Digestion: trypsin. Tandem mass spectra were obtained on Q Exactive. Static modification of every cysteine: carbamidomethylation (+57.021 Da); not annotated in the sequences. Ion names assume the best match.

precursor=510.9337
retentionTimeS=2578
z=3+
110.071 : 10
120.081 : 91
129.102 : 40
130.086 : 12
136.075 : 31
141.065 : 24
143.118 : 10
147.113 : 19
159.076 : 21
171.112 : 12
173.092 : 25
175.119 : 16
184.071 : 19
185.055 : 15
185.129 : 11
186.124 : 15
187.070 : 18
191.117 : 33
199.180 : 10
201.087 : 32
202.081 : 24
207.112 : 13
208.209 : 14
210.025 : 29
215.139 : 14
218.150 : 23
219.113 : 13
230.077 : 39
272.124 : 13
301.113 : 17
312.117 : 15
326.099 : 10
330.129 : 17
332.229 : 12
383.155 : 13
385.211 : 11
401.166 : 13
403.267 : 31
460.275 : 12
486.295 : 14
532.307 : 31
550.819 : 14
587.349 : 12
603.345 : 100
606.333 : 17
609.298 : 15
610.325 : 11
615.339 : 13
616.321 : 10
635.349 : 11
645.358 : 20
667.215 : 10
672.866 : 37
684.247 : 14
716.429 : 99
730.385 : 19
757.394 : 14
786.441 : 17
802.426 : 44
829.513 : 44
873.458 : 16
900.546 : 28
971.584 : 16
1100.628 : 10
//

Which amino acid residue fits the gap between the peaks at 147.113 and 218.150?
The gap equals 71.037 and corresponds to alanine (A), which has a residue mass of 71.037.

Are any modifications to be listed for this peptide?
None to report.

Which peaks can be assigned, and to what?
{"147.11": "y1+", "218.15": "y2+", "460.28": "y4+", "645.36": "y6+", "616.32": "y11++", "672.87": "y12++", "730.39": "y13++", "187.07": "b2+", "610.33": "b6+", "757.39": "b7+", "129.10": "y1-H2O+", "130.09": "y1-NH3+", "159.08": "a2+", "120.08": "Imm-F"}

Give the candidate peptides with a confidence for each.
ADIRPGFEGQLEAK, 0.99
Probable co-eluting peptide: NDAEEAAIIAEAGKK, charge 3, m/z 510.60; its peaks: b2+ 230.08, b3+ 301.11, y3+ 332.23, y4+ 403.27, y5+ 532.31, y6+ 603.35, y7+ 716.43, y8+ 829.51, y9+ 900.55, y10+ 971.58, y11+ 1100.63